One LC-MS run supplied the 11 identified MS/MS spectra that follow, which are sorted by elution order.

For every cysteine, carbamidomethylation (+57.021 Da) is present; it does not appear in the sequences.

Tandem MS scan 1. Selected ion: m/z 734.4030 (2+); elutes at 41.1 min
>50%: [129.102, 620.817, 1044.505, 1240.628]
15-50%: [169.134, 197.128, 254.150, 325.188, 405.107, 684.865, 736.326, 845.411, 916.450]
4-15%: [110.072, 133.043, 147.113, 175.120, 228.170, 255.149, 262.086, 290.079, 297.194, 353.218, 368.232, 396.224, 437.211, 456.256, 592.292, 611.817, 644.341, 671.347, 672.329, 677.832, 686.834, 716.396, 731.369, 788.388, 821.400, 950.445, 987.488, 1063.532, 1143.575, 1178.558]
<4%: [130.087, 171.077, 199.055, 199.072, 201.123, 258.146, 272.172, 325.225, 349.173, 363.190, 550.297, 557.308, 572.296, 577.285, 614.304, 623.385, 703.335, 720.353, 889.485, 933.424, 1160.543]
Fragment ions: 175.120 [y1+ +R]; 272.172 [y2+ +P]; 456.256 [y4+ +PS]; 557.308 [y5+ +T]; 644.341 [y6+ +S]; 731.369 [y7+ +S]; 788.388 [y8+ +G]; 845.411 [y9+ +G]; 916.450 [y10+ +A]; 987.488 [y11+ +A]; 1044.505 [y12+ +G]; 1143.575 [y13+ +V]; 572.296 [y13++]; 1240.628 [y14+ +P]; 620.817 [y14++]; 684.865 [y15++ +K]; 228.170 [b2+ +VK]; 325.225 [b3+ +P]; 623.385 [b7+]; 255.149 [y2-NH3+]; 611.817 [y14-H2O++]; 169.134 [internal PV-CO]; 197.128 [internal PV]; 254.150 [internal PVG]; 325.188 [internal PVGA]; 396.224 [internal PVGAA]
Plausible peptides:
- VKPVGAAGGSSTPSPR: 99%
Modifications: none | Formula: C62H106N20O21 | Calculated monoisotopic mass: 1466.7841 Da | Backbone bonds with an ion: 14 of 15

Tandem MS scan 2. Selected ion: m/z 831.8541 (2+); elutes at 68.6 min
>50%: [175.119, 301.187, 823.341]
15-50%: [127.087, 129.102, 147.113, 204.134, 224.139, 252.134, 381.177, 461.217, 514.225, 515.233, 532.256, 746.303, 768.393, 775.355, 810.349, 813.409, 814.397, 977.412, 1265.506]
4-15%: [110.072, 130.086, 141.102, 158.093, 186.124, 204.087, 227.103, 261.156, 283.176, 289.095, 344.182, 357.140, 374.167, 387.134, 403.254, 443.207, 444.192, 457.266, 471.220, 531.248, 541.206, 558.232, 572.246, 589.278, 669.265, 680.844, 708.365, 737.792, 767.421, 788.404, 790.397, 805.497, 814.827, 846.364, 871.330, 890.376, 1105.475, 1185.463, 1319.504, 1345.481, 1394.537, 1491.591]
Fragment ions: 147.113 [y1+ +K]; 204.134 [y2+ +G]; 301.187 [y3+ +P]; 461.217 [y4+ +C]; 589.278 [y5+ +Q]; 775.355 [y6+ +W]; 890.376 [y7+ +D]; 977.412 [y8+ +S]; 1105.475 [y9+ +Q]; 1265.506 [y10+ +C]; 1394.537 [y11+ +E]; 1491.591 [y12+ +P]; 746.303 [y12++]; 558.232 [b4+]; 129.102 [y1-H2O+]; 130.086 [y1-NH3+]; 186.124 [y2-H2O+]; 283.176 [y3-H2O+]; 443.207 [y4-H2O+]; 444.192 [y4-NH3+]; 572.246 [y5-NH3+]; 737.792 [y12-NH3++]; 252.134 [b2-NH3+]; 381.177 [b3-NH3+]; 541.206 [b4-NH3+]; 669.265 [b5-NH3+]; 871.330 [b7-NH3+]; 1185.463 [b9-NH3+]; 1345.481 [b10-NH3+]; 823.341 [p-NH3++]; 227.103 [internal PE]; 289.095 [internal CQ]; 387.134 [internal PEC]
Plausible peptides:
- [+43.0058]-KPECQSDWQCPGK: 99%
Modifications: carbamylation on the N-terminus | Formula: C68H103N21O24S2 | Calculated monoisotopic mass: 1661.6926 Da | Backbone bonds with an ion: 12 of 12

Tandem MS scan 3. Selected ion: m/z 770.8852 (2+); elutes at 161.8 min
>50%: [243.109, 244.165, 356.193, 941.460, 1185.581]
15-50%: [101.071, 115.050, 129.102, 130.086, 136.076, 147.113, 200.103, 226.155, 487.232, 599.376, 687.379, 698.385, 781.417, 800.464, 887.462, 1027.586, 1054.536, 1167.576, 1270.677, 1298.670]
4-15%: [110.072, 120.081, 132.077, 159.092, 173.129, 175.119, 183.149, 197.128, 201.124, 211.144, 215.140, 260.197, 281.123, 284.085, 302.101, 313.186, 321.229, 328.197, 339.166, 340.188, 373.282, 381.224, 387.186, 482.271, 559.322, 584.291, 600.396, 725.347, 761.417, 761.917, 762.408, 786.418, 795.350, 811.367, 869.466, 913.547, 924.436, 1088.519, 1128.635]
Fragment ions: 147.113 [y1+ +K]; 244.165 [y2+ +P]; 381.224 [y3+ +H]; 482.271 [y4+ +T]; 781.417 [y7+ +GEI]; 941.460 [y8+ +C]; 1054.536 [y9+ +L]; 1185.581 [y10+ +M]; 1298.670 [y11+ +I]; 115.050 [b1+ +[+43.0058]-A]; 243.109 [b2+ +Q]; 356.193 [b3+ +I]; 487.232 [b4+ +M]; 129.102 [y1-H2O+]; 130.086 [y1-NH3+]; 226.155 [y2-H2O+]; 584.291 [y10-H2O++]; 339.166 [b3-NH3+]; 328.197 [a3+]; 197.128 [internal IT-H2O]; 215.140 [internal IT]; 101.071 [immonium Q]; 110.072 [immonium H]
Plausible peptides:
- [+43.0058]-AQIMLCGEITHPK: 99%
Modifications: carbamylation on the N-terminus | Formula: C65H109N19O20S2 | Calculated monoisotopic mass: 1539.7538 Da | Backbone bonds with an ion: 10 of 12

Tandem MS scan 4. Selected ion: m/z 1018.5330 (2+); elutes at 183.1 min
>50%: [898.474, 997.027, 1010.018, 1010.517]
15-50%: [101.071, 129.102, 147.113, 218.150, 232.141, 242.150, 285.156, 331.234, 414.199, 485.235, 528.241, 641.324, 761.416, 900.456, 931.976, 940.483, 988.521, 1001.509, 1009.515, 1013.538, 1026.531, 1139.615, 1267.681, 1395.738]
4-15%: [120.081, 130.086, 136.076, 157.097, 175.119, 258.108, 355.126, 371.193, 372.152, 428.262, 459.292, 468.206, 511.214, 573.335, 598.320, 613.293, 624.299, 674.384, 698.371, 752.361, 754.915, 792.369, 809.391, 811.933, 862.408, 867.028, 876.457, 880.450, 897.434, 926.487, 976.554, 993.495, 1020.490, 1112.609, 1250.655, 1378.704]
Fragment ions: 147.113 [y1+ +K]; 218.150 [y2+ +A]; 331.234 [y3+ +L]; 459.292 [y4+ +Q]; 573.335 [y5+ +N]; 674.384 [y6+ +T]; 761.416 [y7+ +S]; 898.474 [y8+ +H]; 1026.531 [y9+ +Q]; 1139.615 [y10+ +L]; 1267.681 [y11+ +Q]; 1395.738 [y12+ +Q]; 698.371 [y12++]; 754.915 [y13++ +L]; 811.933 [y14++ +N]; 876.457 [y15++ +E]; 940.483 [y16++ +Q]; 157.097 [b1+ +[+43.0058]-L]; 285.156 [b2+ +Q]; 414.199 [b3+ +E]; 528.241 [b4+ +N]; 641.324 [b5+ +L]; 897.434 [b7+ +QQ]; 1010.517 [b8+ +L]; 130.086 [y1-NH3+]; 1250.655 [y11-NH3+]; 1378.704 [y12-NH3+]; 931.976 [y16-NH3++]; 511.214 [b4-NH3+]; 624.299 [b5-NH3+]; 752.361 [b6-NH3+]; 993.495 [b8-NH3+]; 129.102 [a1+]; 1009.515 [p-H2O++]; 1010.018 [p-NH3++]; 242.150 [internal LQ]; 258.108 [internal QE]; 372.152 [internal QEN]; 485.235 [internal QENL]; 101.071 [immonium Q]
Plausible peptides:
- [+43.0058]-LQENLQQLQHSTNQLAK: 99%
Modifications: carbamylation on the N-terminus | Formula: C85H142N28O30 | Calculated monoisotopic mass: 2035.0447 Da | Backbone bonds with an ion: 16 of 16

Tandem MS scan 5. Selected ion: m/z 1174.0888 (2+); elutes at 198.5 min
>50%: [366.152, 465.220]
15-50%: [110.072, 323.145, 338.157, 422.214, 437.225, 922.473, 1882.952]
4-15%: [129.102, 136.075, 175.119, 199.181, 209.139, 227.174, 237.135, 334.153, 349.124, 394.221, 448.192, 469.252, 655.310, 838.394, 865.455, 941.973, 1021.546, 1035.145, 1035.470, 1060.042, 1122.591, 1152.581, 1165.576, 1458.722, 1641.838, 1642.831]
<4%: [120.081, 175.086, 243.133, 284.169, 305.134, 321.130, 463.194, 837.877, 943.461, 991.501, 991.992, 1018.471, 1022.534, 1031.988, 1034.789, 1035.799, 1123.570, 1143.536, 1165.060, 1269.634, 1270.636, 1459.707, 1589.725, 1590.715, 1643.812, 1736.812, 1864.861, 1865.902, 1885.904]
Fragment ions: 284.169 [y2+ +HK]; 469.252 [y5+ +GGA]; 655.310 [y7+ +GE]; 865.455 [y9+ +PL]; 922.473 [y10+ +G]; 1021.546 [y11+ +V]; 1122.591 [y12+ +T]; 1641.838 [y16+]; 1882.952 [y19+ +PGS]; 941.973 [y19++]; 991.501 [y20++ +V]; 1060.042 [y21++ +H]; 366.152 [b3+ +[+43.0058]-GQH]; 465.220 [b4+ +V]; 129.102 [y1-H2O+]; 394.221 [y4-H2O+]; 1865.902 [y19-NH3+]; 349.124 [b3-NH3+]; 448.192 [b4-NH3+]; 338.157 [a3+]; 437.225 [a4+]; 1165.060 [p-H2O++]; 1165.576 [p-NH3++]; 209.139 [internal HV-CO]; 237.135 [internal HV]; 323.145 [internal GGAH]; 110.072 [immonium H]; 120.081 [immonium F]; 1642.831 [y16+ isotope]
Plausible peptides:
- [+43.0058]-GQHVPGSPFQFTVGPLGEGGAHK: 99%
Modifications: carbamylation on the N-terminus | Formula: C105H155N31O31 | Calculated monoisotopic mass: 2346.1505 Da | Backbone bonds with an ion: 11 of 22

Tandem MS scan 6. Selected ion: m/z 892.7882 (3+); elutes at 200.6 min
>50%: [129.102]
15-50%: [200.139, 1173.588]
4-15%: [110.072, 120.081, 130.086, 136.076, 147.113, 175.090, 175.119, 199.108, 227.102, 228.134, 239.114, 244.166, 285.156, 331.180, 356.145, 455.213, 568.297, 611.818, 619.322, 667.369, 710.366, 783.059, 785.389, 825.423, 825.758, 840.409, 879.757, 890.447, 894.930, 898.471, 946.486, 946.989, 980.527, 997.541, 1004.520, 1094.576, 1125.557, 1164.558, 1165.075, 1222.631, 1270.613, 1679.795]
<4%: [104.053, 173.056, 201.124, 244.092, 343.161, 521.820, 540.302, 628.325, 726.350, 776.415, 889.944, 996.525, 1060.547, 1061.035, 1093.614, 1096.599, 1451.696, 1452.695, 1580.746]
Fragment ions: 147.113 [y1+ +K]; 710.366 [y5+]; 1094.576 [y9+]; 1222.631 [y10+ +Q]; 611.818 [y10++]; 1451.696 [y12+ +ND]; 726.350 [y12++]; 1580.746 [y13+ +E]; 1679.795 [y14+ +V]; 840.409 [y14++]; 889.944 [y15++ +V]; 946.486 [y16++ +L]; 1060.547 [y18++ +EV]; 1173.588 [y20++ +PE]; 825.423 [y21+++ +K]; 331.180 [b3+ +MAK]; 785.389 [b7+]; 898.471 [b8+ +L]; 997.541 [b9+ +V]; 1096.599 [b10+ +V]; 129.102 [y1-H2O+]; 130.086 [y1-NH3+]; 1165.075 [y20-NH3++]; 540.302 [b10-NH3++]; 175.090 [a2+]; 343.161 [internal VEN]; 356.145 [internal PEE]; 455.213 [internal PEEV]; 568.297 [internal PEEVL]; 667.369 [internal PEEVLV]; 104.053 [immonium M]; 120.081 [immonium F]; 825.758 [y21+++ isotope]; 890.447 [y15++ isotope]; 946.989 [y16++ isotope]; 1452.695 [y12+ isotope]
Plausible peptides:
- MAKPEEVLVVENDQGEVVREFMK: 99%
Modifications: none | Formula: C116H190N30O38S2 | Calculated monoisotopic mass: 2675.3299 Da | Backbone bonds with an ion: 12 of 22

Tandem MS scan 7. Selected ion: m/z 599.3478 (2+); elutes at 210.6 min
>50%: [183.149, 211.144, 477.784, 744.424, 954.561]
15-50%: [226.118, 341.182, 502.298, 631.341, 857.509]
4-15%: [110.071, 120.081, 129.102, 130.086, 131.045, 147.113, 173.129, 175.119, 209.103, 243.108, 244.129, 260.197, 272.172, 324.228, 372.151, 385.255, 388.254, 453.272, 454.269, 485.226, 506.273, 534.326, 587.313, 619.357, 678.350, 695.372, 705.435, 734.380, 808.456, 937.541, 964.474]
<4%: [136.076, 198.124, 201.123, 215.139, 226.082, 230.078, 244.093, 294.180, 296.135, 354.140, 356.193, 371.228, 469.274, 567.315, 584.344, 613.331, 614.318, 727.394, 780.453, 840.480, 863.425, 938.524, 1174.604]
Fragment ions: 147.113 [y1+ +K]; 260.197 [y2+ +I]; 388.254 [y3+ +Q]; 502.298 [y4+ +N]; 631.341 [y5+ +E]; 744.424 [y6+ +L]; 857.509 [y7+ +L]; 954.561 [y8+ +P]; 477.784 [y8++]; 534.326 [y9++ +L]; 131.045 [b1+ +[+43.0058]-S]; 244.129 [b2+ +L]; 341.182 [b3+ +P]; 454.269 [b4+ +L]; 129.102 [y1-H2O+]; 130.086 [y1-NH3+]; 371.228 [y3-NH3+]; 613.331 [y5-H2O+]; 614.318 [y5-NH3+]; 727.394 [y6-NH3+]; 840.480 [y7-NH3+]; 937.541 [y8-NH3+]; 469.274 [y8-NH3++]; 226.118 [b2-H2O+]; 183.149 [internal LP-CO]; 211.144 [internal LP]; 226.082 [internal EN-H2O]; 243.108 [internal NQ]; 244.093 [internal EN]; 324.228 [internal LPL]; 354.140 [internal ENQ-H2O]; 356.193 [internal NQI]; 372.151 [internal ENQ]; 453.272 [internal PLLE]; 567.315 [internal PLLEN]; 695.372 [internal PLLENQ]
Plausible peptides:
- [+43.0058]-SLPLLENQIK: 99%
Modifications: carbamylation on the N-terminus | Formula: C53H92N14O17 | Calculated monoisotopic mass: 1196.6765 Da | Backbone bonds with an ion: 9 of 9

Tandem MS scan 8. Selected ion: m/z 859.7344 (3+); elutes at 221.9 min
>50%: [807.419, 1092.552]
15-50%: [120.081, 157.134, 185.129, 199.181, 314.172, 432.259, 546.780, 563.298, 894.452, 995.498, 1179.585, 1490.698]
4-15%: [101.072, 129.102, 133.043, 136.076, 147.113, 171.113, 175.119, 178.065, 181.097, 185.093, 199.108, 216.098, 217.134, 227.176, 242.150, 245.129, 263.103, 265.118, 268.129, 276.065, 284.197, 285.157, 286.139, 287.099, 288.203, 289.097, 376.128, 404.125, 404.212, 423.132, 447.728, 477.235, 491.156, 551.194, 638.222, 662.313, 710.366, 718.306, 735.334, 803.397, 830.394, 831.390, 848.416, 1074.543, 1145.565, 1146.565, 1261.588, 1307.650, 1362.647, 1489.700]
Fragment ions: 175.119 [y1+ +R]; 288.203 [y2+ +L]; 432.259 [y4+ +GS]; 563.298 [y5+ +M]; 710.366 [y6+ +F]; 807.419 [y7+ +P]; 404.212 [y7++]; 894.452 [y8+ +S]; 447.728 [y8++]; 1092.552 [y10+ +PT]; 546.780 [y10++]; 1179.585 [y11+ +S]; 1307.650 [y12+ +Q]; 185.129 [b2+ +AL]; 314.172 [b3+ +E]; 477.235 [b4+ +Y]; 735.334 [b7+ +SNG]; 848.416 [b8+ +I]; 1074.543 [y10-H2O+]; 718.306 [b7-NH3+]; 831.390 [b8-NH3+]; 157.134 [a2+]; 171.113 [internal GI]; 181.097 [internal PT-H2O]; 185.093 [internal SP]; 199.108 [internal PT]; 216.098 [internal QS]; 217.134 [internal PF-CO]; 245.129 [internal PF]; 263.103 [internal FD]; 268.129 [internal SPT-H2O]; 276.065 [internal DC]; 285.157 [internal NGI]; 286.139 [internal SPT]; 289.097 [internal CQ]; 376.128 [internal CQS]; 404.125 [internal DCQ]; 423.132 [internal FDC]; 491.156 [internal DCQS]; 551.194 [internal FDCQ]; 101.072 [immonium Q]; 120.081 [immonium F]; 133.043 [immonium C(cam)]; 136.076 [immonium Y]
Plausible peptides:
- ALEYSNGIFDCQSPTSPFMGSLR: 99%
Modifications: only the fixed ones | Formula: C112H169N29O37S2 | Calculated monoisotopic mass: 2576.1676 Da | Backbone bonds with an ion: 15 of 22

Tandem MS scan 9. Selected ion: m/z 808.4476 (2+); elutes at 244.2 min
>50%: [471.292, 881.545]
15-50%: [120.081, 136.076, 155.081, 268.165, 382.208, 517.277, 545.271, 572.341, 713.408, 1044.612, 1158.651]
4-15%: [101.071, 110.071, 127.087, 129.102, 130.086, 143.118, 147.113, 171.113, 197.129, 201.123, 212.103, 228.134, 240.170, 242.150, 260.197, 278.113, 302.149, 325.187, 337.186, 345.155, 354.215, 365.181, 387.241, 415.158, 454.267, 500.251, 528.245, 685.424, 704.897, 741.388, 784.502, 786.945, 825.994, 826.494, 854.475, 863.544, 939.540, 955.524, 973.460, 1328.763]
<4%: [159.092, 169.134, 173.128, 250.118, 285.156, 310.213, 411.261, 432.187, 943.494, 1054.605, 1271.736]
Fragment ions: 147.113 [y1+ +K]; 260.197 [y2+ +L]; 471.292 [y4+ +PN]; 572.341 [y5+ +T]; 685.424 [y6+ +L]; 881.545 [y8+ +PV]; 1044.612 [y9+ +Y]; 1158.651 [y10+ +N]; 1271.736 [y11+ +I]; 1328.763 [y12+ +G]; 713.408 [y13++ +P]; 345.155 [b3+ +[+43.0058]-FPG]; 129.102 [y1-H2O+]; 130.086 [y1-NH3+]; 454.267 [y4-NH3+]; 704.897 [y13-NH3++]; 127.087 [internal PG-CO]; 143.118 [internal GI-CO]; 155.081 [internal PG]; 169.134 [internal PV-CO]; 171.113 [internal GI]; 197.129 [internal PV]; 212.103 [internal PN]; 228.134 [internal IN]; 250.118 [internal NY-CO]; 268.165 [internal PGI]; 278.113 [internal NY]; 285.156 [internal GIN]; 310.213 [internal PVL]; 325.187 [internal PNL]; 382.208 [internal PGIN]; 411.261 [internal PVLT]; 545.271 [internal PGINY]; 120.081 [immonium F]; 136.076 [immonium Y]
Plausible peptides:
- [+43.0058]-FPGINYPVLTPNLK: 99%
Modifications: carbamylation on the N-terminus | Formula: C77H118N18O20 | Calculated monoisotopic mass: 1614.8770 Da | Backbone bonds with an ion: 11 of 13

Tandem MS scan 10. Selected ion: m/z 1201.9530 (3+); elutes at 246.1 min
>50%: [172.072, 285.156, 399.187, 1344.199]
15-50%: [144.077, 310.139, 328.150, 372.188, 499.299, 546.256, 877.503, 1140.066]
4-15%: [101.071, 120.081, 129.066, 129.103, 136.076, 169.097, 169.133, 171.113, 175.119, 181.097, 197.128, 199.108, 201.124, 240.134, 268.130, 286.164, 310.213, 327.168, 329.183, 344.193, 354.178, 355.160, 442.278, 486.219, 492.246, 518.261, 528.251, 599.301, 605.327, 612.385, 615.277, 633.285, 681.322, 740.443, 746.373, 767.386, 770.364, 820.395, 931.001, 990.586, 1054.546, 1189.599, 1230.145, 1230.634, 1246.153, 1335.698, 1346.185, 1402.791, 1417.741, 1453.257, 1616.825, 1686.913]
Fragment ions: 175.119 [y1+ +R]; 442.278 [y4+ +PGL]; 499.299 [y5+ +G]; 612.385 [y6+ +L]; 740.443 [y7+ +Q]; 877.503 [y8+ +H]; 990.586 [y9+ +I]; 1402.791 [y13+]; 931.001 [y18++]; 1140.066 [y22++]; 1189.599 [y23++ +V]; 1246.153 [y24++ +L]; 1344.199 [y26++ +PV]; 1417.741 [y27++ +F]; 1453.257 [y28++ +A]; 1616.825 [y31++ +PTE]; 172.072 [b1+ +[+43.0058]-Q]; 285.156 [b2+ +L]; 372.188 [b3+ +S]; 770.364 [b7+]; 1335.698 [y26-NH3++]; 268.130 [b2-NH3+]; 354.178 [b3-H2O+]; 355.160 [b3-NH3+]; 681.322 [b6-H2O+]; 144.077 [a1+]; 344.193 [a3+]; 169.133 [internal PV-CO]; 171.113 [internal LG]; 181.097 [internal PT-H2O]; 197.128 [internal PV]; 199.108 [internal PT]; 201.124 [internal LS]; 310.139 [internal PTE-H2O]; 310.213 [internal PVL]; 328.150 [internal PTE]; 399.187 [internal PTEA]; 546.256 [internal PTEAF]; 101.071 [immonium Q]; 120.081 [immonium F]
Plausible peptides:
- [+43.0058]-QLSPTEAFPVLVGDMDNSGSLNAQVIHQLGPGLR: 99%
Modifications: carbamylation on the N-terminus | Formula: C156H251N45O51S | Calculated monoisotopic mass: 3602.8151 Da | Backbone bonds with an ion: 18 of 33

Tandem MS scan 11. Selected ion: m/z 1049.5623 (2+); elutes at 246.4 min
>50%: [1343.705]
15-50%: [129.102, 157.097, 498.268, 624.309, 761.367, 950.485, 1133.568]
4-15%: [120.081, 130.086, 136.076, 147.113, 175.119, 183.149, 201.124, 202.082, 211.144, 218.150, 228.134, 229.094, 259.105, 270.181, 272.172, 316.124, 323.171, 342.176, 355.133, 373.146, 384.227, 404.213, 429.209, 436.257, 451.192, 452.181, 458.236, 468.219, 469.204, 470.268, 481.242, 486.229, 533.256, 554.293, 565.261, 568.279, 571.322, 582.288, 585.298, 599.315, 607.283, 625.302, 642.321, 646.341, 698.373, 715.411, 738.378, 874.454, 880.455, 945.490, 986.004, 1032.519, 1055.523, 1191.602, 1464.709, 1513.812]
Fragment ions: 147.113 [y1+ +K]; 218.150 [y2+ +A]; 404.213 [y4+ +DA]; 533.256 [y5+ +E]; 646.341 [y6+ +L]; 761.367 [y7+ +D]; 874.454 [y8+ +I]; 945.490 [y9+ +A]; 1032.519 [y10+ +S]; 1133.568 [y11+ +T]; 1343.705 [y13+ +PI]; 1513.812 [y15+ +GL]; 157.097 [b1+ +[+43.0058]-I]; 270.181 [b2+ +L]; 384.227 [b3+ +N]; 498.268 [b4+ +N]; 585.298 [b5+ +S]; 642.321 [b6+ +G]; 130.086 [y1-NH3+]; 201.124 [y2-NH3+]; 481.242 [b4-NH3+]; 624.309 [b6-H2O+]; 738.378 [b7-NH3+]; 129.102 [a1+]; 183.149 [internal LP-CO]; 202.082 [internal NS]; 211.144 [internal LP]; 228.134 [internal LN]; 229.094 [internal NN]; 259.105 [internal NSG]; 316.124 [internal NNS]; 342.176 [internal LNN]; 373.146 [internal NNSG]; 429.209 [internal LNNS]
Plausible peptides:
- [+43.0058]-ILNNSGLPITSAIDLEDAAK: 99%
Modifications: carbamylation on the N-terminus | Formula: C90H152N24O33 | Calculated monoisotopic mass: 2097.0954 Da | Backbone bonds with an ion: 17 of 19

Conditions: The sample originates from Homo sapiens. Recorded for this sample: material: cell line; strain: KURAMOCHI. The sample was digested using trypsin. Precursor fragmentation: HCD.